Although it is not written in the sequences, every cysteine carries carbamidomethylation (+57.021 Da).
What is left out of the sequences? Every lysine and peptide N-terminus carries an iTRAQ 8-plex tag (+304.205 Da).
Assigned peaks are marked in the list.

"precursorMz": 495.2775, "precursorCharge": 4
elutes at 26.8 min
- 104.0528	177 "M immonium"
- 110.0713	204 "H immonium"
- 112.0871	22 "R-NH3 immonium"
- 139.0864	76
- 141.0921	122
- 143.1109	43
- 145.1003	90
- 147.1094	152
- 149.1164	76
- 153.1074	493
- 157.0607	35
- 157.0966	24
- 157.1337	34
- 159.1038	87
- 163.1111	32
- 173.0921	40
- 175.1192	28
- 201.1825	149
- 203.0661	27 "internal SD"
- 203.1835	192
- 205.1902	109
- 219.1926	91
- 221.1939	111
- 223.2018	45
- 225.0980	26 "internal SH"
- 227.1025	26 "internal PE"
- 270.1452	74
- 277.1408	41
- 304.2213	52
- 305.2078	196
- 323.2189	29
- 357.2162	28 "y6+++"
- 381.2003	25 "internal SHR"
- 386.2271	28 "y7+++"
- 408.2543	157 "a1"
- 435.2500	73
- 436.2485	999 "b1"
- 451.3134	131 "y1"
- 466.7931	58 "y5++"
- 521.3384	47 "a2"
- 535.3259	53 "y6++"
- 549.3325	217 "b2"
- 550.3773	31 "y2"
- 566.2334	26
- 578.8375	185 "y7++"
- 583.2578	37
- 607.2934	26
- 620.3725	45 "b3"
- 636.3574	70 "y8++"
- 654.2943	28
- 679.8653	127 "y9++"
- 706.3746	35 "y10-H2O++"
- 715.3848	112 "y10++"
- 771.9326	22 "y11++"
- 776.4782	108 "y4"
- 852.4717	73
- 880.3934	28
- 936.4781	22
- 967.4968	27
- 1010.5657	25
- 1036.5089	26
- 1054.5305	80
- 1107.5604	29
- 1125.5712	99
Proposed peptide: MIASDSHRPEVK
Match confidence: 99%
PTMs: only the fixed ones
Mass error: -6.0 ppm
Bonds covered: 10 of 11
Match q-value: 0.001

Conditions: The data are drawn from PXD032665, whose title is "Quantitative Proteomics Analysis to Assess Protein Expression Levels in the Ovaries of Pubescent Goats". The biological material was derived from Capra hircus. Sample details: strain: Anhui white goat; material: ovary; itraq mix: prepubertal and pubertal ovaries. Protein digestion was performed with trypsin. Tandem mass spectra were obtained on Q Exactive HF.